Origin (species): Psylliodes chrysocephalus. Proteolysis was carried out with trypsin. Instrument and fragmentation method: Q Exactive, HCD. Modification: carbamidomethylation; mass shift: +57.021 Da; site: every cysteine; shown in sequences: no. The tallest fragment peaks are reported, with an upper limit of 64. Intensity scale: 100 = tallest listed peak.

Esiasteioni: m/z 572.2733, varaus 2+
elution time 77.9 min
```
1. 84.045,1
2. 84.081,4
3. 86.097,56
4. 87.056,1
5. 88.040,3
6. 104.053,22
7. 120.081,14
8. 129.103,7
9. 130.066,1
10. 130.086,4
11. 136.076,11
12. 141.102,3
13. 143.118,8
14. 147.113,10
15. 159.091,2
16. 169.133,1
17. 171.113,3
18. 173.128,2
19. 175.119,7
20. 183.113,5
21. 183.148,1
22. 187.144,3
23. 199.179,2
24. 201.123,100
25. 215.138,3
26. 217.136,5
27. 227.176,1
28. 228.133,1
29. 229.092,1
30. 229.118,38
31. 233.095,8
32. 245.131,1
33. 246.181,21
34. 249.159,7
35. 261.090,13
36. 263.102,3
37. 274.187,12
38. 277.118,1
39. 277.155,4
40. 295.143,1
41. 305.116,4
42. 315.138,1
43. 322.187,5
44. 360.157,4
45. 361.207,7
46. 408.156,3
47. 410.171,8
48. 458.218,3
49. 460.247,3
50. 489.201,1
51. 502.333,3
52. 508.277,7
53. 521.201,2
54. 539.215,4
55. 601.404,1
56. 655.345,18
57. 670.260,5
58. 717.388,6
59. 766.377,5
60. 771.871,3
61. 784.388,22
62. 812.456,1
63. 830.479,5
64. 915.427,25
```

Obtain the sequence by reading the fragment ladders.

For precursor m/z 572.2733 and charge 2+: neutral mass 1142.532 Da.

From a start of water plus a proton (19.018), the y ions read from the C-terminal end:
y1 147.113: +128.095 = K
y2 246.181: +99.068 = V
y3 361.207: +115.026 = D
y4 508.277: +147.070 = F
y5 655.345: +147.068 = F
y6 784.388: +129.043 = E
y7 915.427: +131.039 = M
Beyond the last y ion, up to the whole peptide (MH+): 228.11 = maybe D + L/I, or E + V, or M + P; order not shown

b series, N-terminal residue first, counted from a proton (1.007):
b2 229.118: +228.111 = maybe D + L/I, or E + V, or M + P; order not shown
b3 360.157: +131.039 = M
b4 489.201: +129.044 = E

Together the steps give [228.111]MEFFDVK, with each open stretch written as its mass.

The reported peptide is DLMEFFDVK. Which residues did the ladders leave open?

228.111: DL, 228.111 by calculation
Calculated mass 1142.532 Da; observed 1142.532 Da.

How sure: secure
Peak labels: 201.123 a2; 86.097 L/I immonium; 229.118 b2; 915.427 y7; 104.053 M immonium; 784.388 y6; 246.181 y2; 655.345 y5; 120.081 F immonium; 261.090 int. ME; 147.113 y1; 233.095 int. ME-CO; 410.171 int. FFD; 361.207 y3; 508.277 y4; 129.103 y1-H2O; 217.136 int. LM-CO; 766.377 y6-H2O; 130.086 y1-NH3; 360.157 b3; 539.215 int. EFFD; 84.081 K-NH3 immonium; 408.156 int. MEF; 263.102 int. FD; 458.218 y7++; 88.040 a1; 277.118 int. EF; 245.131 int. LM; 84.045 E-H2O immonium; 295.143 int. FF; 489.201 b4